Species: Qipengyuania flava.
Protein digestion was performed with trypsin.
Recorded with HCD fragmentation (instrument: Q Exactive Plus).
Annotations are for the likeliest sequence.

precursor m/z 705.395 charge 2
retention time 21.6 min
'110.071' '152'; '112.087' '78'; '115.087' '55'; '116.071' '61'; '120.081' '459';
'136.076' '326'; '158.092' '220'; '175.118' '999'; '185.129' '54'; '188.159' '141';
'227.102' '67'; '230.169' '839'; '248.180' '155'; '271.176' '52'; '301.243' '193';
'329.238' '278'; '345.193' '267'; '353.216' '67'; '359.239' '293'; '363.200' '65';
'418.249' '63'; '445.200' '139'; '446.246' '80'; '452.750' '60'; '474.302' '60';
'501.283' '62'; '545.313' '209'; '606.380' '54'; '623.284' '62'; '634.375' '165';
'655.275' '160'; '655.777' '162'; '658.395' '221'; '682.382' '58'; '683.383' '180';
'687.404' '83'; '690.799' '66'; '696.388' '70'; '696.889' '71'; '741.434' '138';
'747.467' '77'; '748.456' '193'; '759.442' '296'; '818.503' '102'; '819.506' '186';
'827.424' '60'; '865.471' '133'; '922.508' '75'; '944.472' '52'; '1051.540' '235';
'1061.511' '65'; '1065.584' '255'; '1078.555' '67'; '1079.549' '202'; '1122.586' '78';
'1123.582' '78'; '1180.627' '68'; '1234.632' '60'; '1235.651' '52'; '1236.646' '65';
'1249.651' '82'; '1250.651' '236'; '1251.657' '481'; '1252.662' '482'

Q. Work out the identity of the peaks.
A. 175.12 -> y(1); 359.24 -> y(3); 865.47 -> y(7); 1065.58 -> y(9); 345.19 -> b(1); 446.25 -> b(2); 545.31 -> b(3); 658.40 -> b(4); 759.44 -> b(5); 922.51 -> b(6); 1051.54 -> b(7); 1122.59 -> b(8); 1235.65 -> b(9); 158.09 -> y(1)-NH3; 271.18 -> y(2)-NH3; 741.43 -> b(5)-H2O; 418.25 -> a(2); 696.39 -> precursor-H2O^2+; 696.89 -> precursor-NH3^2+; 112.09 -> immonium R-NH3; 136.08 -> immonium Y; 230.17 -> tag ion; 1123.58 -> b(8) isotope; 1236.65 -> b(9) isotope

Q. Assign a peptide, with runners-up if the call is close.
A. [TMT6plex]-DTVLTYEALR - 0.99

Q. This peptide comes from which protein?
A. Acyl-CoA ligase (AMP-forming), exosortase A system-associated (D0Y83_11635, A0A5P6NCV7), residues 28 to 37 (other genes whose proteins hold it: 1).